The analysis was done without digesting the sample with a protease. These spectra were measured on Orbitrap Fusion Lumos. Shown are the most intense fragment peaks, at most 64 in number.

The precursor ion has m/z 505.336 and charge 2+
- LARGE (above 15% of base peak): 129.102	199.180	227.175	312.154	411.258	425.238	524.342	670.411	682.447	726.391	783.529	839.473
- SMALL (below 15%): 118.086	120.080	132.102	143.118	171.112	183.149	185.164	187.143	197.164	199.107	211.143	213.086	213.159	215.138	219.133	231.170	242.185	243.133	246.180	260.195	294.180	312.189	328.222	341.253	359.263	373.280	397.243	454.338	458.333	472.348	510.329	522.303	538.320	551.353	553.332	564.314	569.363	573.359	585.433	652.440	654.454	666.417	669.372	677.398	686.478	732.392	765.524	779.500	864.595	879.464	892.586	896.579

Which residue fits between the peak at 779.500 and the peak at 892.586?
gap=113.086; residue=leucine or isoleucine (L/I); residue mass=113.084

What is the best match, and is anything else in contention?
IILTPQILV (90%)

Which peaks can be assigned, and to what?
118.086 = y1, 231.170 = y2, 569.363 = y5, 670.411 = y6, 896.579 = y8, 227.175 = b2, 666.417 = b6, 779.500 = b7, 892.586 = b8, 213.159 = y2-H2O, 199.180 = a2, 864.595 = a8, 294.180 = internal-LTP-H2O, 312.189 = internal-LTP
Likely co-fragmented peptide: KVILDLPLV (2+), giving 328.222 = y3, 341.253 = b3, 454.338 = b4, 682.447 = b6